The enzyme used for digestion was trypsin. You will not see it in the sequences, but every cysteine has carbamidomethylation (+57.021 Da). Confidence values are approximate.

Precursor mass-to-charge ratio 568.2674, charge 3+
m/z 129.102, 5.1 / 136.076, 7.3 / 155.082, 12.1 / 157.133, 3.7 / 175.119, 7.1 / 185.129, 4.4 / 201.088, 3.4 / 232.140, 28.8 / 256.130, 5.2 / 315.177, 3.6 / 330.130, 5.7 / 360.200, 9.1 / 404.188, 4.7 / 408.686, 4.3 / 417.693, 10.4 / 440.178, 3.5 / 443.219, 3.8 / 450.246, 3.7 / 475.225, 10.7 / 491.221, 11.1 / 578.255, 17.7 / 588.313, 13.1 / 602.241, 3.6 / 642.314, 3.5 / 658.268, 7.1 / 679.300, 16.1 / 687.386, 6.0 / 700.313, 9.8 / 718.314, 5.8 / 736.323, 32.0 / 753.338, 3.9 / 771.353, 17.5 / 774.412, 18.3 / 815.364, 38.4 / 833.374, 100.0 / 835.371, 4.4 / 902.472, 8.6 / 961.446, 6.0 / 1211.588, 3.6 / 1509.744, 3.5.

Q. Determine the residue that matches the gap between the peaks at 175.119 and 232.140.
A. Here the gap is 57.021, a match for glycine (G) with its residue mass of 57.021.

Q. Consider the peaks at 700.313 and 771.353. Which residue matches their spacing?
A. Between the peaks lies a gap of 71.040, matching alanine (A), for which the residue mass is 71.037.

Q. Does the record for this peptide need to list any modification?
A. The answer is no.

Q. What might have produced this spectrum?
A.
1. LAEEEAGAVPGTSSGDGR [very strong]

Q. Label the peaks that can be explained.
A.
ion	m/z
y9	833.374
y9-H2O	815.364
y8	736.323
y2	232.140
y6	578.255
b8	771.353
y7	679.300
internal-PG	155.082
y5	491.221
b7	700.313
y1	175.119
y8-H2O	718.314
internal-AEE	330.130
internal-PGT	256.130
y4	404.188
b2	185.129
b8-H2O	753.338
a2	157.133
internal-AE	201.088
Likely co-fragmented peptide: M[+15.9949]NFSHGSYEYHQSVIDNAR (4+, m/z 568.50): y3 360.200, y4 475.225, y5 588.313, y7 774.412, y8 902.472